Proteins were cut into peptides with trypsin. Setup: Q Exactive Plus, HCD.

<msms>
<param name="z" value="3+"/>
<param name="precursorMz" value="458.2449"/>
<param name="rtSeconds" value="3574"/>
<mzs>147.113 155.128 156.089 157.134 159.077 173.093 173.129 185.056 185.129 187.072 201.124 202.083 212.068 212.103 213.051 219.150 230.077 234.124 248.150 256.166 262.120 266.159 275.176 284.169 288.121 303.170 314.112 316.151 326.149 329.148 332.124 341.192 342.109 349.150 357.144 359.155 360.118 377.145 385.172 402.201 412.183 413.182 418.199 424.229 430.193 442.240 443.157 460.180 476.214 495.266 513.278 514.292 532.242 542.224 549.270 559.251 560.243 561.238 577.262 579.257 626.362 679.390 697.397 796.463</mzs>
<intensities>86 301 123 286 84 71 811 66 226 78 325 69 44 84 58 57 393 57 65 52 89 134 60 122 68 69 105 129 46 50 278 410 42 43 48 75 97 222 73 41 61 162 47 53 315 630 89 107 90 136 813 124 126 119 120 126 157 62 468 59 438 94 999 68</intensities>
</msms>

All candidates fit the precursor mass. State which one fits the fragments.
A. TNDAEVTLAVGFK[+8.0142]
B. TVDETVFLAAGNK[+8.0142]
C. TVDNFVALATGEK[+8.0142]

C, i.e. TVDNFVALATGEK[+8.0142].

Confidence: firm, 99%
Peak identities: 155.128 is y1; 157.134 is internal AL-CO; 159.077 is internal TG; 173.093 is internal AT; 173.129 is a2; 185.129 is internal AL; 187.072 is internal GE; 201.124 is b2; 202.083 is internal DN-CO; 230.077 is internal DN; 234.124 is internal NF-CO; 256.166 is internal ALA; 262.120 is internal NF; 266.159 is y2-H2O; 284.169 is y2; 288.121 is internal TGE; 316.151 is b3; 329.148 is internal VDN; 341.192 is y3; 359.155 is internal ATGE; 377.145 is internal DNF; 402.201 is a4; 412.183 is b4-H2O; 424.229 is y4-H2O; 430.193 is b4; 442.240 is y4; 476.214 is internal VDNF; 495.266 is y5-H2O; 513.278 is y5; 549.270 is a5; 559.251 is b5-H2O; 577.262 is b5; 626.362 is y6; 679.390 is y7-H2O; 697.397 is y7; 796.463 is y8